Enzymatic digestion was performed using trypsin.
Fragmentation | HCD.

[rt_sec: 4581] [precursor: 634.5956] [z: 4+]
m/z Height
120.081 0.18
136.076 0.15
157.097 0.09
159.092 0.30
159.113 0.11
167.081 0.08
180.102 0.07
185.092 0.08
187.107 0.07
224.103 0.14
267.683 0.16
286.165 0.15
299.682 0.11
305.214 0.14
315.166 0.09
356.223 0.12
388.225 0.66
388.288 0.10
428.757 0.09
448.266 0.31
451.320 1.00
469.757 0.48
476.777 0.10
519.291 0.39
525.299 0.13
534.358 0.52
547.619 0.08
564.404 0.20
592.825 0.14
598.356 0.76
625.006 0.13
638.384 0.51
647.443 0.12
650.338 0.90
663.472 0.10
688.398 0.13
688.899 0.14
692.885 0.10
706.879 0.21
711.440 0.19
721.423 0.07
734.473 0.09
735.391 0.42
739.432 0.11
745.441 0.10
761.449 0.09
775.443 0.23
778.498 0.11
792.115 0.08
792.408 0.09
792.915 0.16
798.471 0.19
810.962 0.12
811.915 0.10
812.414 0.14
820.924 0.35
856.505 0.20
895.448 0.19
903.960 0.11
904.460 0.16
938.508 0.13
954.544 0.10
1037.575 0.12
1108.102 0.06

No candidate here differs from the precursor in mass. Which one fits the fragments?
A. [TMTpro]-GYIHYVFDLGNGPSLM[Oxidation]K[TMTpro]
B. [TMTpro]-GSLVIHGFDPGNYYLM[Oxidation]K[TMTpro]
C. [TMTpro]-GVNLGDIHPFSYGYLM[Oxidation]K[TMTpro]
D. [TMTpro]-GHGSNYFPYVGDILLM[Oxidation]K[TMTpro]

[TMTpro]-GYIHYVFDLGNGPSLM[Oxidation]K[TMTpro], option A.

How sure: firm
Assigned peaks: 120.081 -> F immonium | 136.076 -> Y immonium | 157.097 -> int(PS-CO) | 167.081 -> int(PS-H2O) | 185.092 -> int(PS) | 267.683 -> y2-CH4SO++ | 299.682 -> y2++ | 305.214 -> whole tag | 356.223 -> y3++ | 388.225 -> b4++ | 448.266 -> y5++ | 451.320 -> y1 | 469.757 -> b5++ | 476.777 -> y6++ | 519.291 -> b6++ | 525.299 -> b2 | 534.358 -> y2-CH4SO | 592.825 -> b7++ | 598.356 -> y2 | 638.384 -> b3 | 647.443 -> y3-CH4SO | 650.338 -> b8++ | 706.879 -> b9++ | 711.440 -> y3 | 734.473 -> y4-CH4SO | 735.391 -> b10++ | 775.443 -> b4 | 792.408 -> b11++ | 792.915 -> b11++ isotope | 798.471 -> y4 | 811.915 -> b12-H2O++ | 812.414 -> b12-NH3++ | 820.924 -> b12++ | 903.960 -> b14-H2O++ | 904.460 -> b14-NH3++ | 938.508 -> b5 | 1037.575 -> b6